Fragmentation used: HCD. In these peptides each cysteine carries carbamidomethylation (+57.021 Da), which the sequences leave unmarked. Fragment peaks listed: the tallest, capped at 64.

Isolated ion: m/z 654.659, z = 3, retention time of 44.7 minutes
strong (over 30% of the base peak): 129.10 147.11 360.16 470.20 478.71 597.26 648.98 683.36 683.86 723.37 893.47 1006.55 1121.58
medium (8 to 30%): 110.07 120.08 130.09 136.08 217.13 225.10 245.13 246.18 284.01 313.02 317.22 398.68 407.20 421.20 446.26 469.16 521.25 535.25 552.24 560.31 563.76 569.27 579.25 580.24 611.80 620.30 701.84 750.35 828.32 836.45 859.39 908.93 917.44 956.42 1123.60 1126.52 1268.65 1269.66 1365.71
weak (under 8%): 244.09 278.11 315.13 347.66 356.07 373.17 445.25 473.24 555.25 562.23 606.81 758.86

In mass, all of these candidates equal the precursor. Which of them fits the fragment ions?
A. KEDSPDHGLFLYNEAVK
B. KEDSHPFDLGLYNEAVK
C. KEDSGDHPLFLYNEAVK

KEDSHPFDLGLYNEAVK (B). Tally of matched b and y ions: 14 for A, 26 for B and 14 for C.

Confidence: 99%
Peak identities:
- 110.07: Imm-H
- 120.08: Imm-F
- 129.10: y1-18
- 130.09: y1-17
- 136.08: Imm-Y
- 147.11: y1
- 217.13: int PF-28
- 225.10: int SH
- 244.09: int NE
- 245.13: int PF
- 246.18: y2
- 278.11: int YN
- 315.13: int NEA
- 317.22: y3
- 347.66: b6^2
- 360.16: int PFD
- 373.17: b3
- 421.20: b7^2
- 446.26: y4
- 470.20: b8-17^2
- 473.24: int PFDL
- 478.71: b8^2
- 535.25: b9^2
- 555.25: b10-17^2
- 560.31: y5
- 563.76: b10^2
- 569.27: a5
- 579.25: b5-18
- 580.24: b5-17
- 597.26: b5
- 620.30: b11^2
- 648.98: precursor-17^3
- 683.36: y12^2
- 683.86: y12^2 iso1
- 701.84: b12^2
- 723.37: y6
- 750.35: b13-17^2
- 758.86: b13^2
- 836.45: y7
- 893.47: y8
- 908.93: y16-17^2
- 917.44: y16^2
- 956.42: b8
- 1006.55: y9
- 1121.58: y10
- 1126.52: b10
- 1268.65: y11
- 1269.66: y11 iso1
- 1365.71: y12